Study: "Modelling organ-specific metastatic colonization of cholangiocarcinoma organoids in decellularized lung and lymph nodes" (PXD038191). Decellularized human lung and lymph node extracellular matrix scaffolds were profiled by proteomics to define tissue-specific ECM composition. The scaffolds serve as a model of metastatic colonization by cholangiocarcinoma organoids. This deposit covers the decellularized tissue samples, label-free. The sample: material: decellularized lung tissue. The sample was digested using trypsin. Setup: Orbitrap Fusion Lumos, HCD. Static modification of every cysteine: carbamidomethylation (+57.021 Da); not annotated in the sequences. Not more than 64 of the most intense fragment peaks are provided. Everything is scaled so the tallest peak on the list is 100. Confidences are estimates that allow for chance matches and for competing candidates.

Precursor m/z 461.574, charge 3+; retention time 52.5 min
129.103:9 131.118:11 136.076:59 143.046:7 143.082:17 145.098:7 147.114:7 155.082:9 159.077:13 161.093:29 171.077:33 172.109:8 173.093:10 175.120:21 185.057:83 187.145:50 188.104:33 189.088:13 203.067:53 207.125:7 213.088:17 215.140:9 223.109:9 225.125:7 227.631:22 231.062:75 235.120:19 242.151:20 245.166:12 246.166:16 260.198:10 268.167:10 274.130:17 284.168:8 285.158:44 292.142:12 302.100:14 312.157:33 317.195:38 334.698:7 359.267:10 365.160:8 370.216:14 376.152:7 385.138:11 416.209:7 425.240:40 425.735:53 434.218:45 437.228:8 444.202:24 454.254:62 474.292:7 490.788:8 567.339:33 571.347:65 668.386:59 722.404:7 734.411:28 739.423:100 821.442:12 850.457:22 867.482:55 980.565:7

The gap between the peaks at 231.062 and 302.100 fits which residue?
Taking the difference yields 71.038, in agreement with alanine (A), residue mass 71.037.

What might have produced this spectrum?
DN[Deamidated]ATLQATLHAAR (prob. 0.98)

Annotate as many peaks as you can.
175.120 -> y1; 317.195 -> y3; 454.254 -> y4; 227.631 -> y4(2+); 567.339 -> y5; 668.386 -> y6; 334.698 -> y6(2+); 739.423 -> y7; 370.216 -> y7(2+); 867.482 -> y8; 980.565 -> y9; 490.788 -> y9(2+); 231.062 -> b2; 302.100 -> b3; 437.228 -> y4-NH3; 722.404 -> y7-NH3; 850.457 -> y8-NH3; 425.240 -> y8-H2O(2+); 425.735 -> y8-NH3(2+); 385.138 -> b4-H2O; 203.067 -> a2; 143.082 -> int AA; 145.098 -> int AT-CO; 155.082 -> int AT-H2O; 173.093 -> int AT; 187.145 -> int TL-CO; 215.140 -> int TL; 242.151 -> int LQ

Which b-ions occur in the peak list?
b2 and b3.

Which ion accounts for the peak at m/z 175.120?
At m/z 175.120 the ion is y1, which denotes the last residue (R), charge 1+.